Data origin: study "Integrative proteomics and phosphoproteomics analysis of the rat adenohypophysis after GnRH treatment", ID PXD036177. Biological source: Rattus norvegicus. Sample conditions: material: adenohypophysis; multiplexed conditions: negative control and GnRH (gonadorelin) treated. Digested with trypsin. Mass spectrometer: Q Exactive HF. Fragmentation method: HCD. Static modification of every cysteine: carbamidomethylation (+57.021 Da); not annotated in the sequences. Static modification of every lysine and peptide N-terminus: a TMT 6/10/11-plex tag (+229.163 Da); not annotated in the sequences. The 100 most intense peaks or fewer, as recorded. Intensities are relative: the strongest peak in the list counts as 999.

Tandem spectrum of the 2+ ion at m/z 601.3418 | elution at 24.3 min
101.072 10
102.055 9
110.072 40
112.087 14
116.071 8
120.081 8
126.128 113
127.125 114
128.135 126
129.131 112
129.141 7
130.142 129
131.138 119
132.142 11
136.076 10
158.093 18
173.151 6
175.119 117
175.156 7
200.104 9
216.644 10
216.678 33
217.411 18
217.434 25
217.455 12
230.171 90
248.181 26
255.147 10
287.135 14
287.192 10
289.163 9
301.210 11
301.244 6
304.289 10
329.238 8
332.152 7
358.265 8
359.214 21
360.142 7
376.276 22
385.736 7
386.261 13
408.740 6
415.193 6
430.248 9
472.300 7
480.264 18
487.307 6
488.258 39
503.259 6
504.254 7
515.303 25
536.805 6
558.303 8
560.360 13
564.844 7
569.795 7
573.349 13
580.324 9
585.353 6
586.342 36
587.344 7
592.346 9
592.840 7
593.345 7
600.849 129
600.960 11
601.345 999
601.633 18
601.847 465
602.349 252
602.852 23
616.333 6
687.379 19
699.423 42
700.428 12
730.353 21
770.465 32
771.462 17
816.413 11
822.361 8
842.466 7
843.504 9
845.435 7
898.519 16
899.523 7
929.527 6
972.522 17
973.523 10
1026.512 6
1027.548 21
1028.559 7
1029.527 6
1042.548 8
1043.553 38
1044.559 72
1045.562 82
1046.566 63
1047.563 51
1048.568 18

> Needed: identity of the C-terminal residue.
Arginine (R).

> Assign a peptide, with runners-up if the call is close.
GVEALAQER
Posterior probability: 99%
Also possible: none in contention

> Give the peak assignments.
101.072	imm Q
102.055	imm E
112.087	imm R-NH3
126.128	reporter
127.125	reporter
128.135	reporter
129.131	reporter
129.141	reporter
130.142	reporter
131.138	reporter
132.142	reporter isotope
158.093	y1-NH3
175.119	y1
230.171	tag ion
287.135	y2-NH3
287.192	b1
358.265	a2
386.261	b2
415.193	y3-NH3
487.307	a3
503.259	y4
515.303	b3
586.342	b4
587.344	b4 isotope
601.345	precursor++
601.847	precursor++ isotope
602.349	precursor++ 2nd isotope
602.852	precursor++ 3rd isotope
687.379	y6
699.423	b5
700.428	b5 isotope
770.465	b6
771.462	b6 isotope
816.413	y7
898.519	b7
899.523	b7 isotope

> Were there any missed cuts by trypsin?
Missed sites: 0.

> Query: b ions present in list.
b1, b2, b3, b4, b5, b6 and b7.